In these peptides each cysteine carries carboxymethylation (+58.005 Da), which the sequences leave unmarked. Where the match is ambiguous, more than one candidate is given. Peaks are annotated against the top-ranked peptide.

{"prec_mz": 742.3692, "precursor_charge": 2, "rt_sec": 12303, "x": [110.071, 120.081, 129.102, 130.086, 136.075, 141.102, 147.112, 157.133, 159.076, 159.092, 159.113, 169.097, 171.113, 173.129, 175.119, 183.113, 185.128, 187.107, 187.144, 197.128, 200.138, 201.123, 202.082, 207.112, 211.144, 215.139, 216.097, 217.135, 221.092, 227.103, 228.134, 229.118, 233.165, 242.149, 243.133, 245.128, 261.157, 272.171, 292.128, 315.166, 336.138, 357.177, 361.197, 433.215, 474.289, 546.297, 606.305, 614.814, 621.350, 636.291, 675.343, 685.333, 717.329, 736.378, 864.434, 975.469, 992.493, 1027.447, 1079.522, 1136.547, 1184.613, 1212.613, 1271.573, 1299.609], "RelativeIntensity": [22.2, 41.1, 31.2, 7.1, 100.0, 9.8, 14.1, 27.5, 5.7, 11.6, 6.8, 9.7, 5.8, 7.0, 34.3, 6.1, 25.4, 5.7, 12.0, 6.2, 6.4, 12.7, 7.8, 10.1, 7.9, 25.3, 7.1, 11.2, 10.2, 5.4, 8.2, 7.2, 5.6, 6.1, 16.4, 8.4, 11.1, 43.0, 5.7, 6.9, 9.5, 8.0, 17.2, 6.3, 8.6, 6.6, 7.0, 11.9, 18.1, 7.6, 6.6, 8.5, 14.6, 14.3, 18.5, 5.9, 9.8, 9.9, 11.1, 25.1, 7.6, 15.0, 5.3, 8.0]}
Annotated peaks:
ion	m/z
imm(F)	120.081
imm(Y)	136.075
a2	157.133
imm(W)	159.092
y1	175.119
b2	185.128
internal-SQ	216.097
internal-YG	221.092
internal-FL-28	233.165
internal-FL	261.157
internal-AYG	292.128
y2	361.197
y4	621.350
y5	736.378
y6	864.434
y7-17	975.469
y7	992.493
y8	1079.522
y9	1136.547
y10	1299.609
Candidate: LAYGSQQDFLWR
ID confidence: 99%
Other contenders: none in contention
Modifications: none | Formula: C69H98N18O19 | Theoretical neutral mass: 1482.7256 Da | Explained intensity: 47% | Backbone bonds with an ion: 9 of 11 | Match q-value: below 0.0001 | Protein's organism: Callithrix jacchus | Order taken from the database: L1-A2, F9-L10

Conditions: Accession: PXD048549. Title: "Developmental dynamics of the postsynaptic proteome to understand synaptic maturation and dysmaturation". Species listed for the study: Callithrix jacchus and Mus musculus. Experimental condition: health: normal; time: adult; extract: postsynaptic density fraction. Protein cleavage by trypsin. Which instrument and fragmentation? Q Exactive HF-X and HCD.